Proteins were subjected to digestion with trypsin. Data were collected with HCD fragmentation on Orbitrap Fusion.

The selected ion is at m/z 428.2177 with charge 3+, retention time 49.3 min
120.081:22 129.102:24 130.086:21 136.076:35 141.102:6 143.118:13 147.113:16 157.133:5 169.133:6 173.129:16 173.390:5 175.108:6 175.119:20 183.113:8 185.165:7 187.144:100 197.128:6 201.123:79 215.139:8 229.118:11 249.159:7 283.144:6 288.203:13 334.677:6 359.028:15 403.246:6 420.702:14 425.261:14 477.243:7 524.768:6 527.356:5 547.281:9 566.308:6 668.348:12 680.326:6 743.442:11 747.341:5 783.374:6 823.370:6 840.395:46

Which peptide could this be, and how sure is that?
1. TIDLGDNEHIR | high

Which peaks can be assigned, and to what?
y1	175.119
a2	187.144
b2-H2O	197.128
int. ID-CO	201.123
b2	215.139
int. ID	229.118
y2	288.203
y5(2+)	334.677
y7(2+)	420.702
y3	425.261
y8(2+)	477.243
y5	668.348
y6	783.374
y7-NH3	823.370
y7	840.395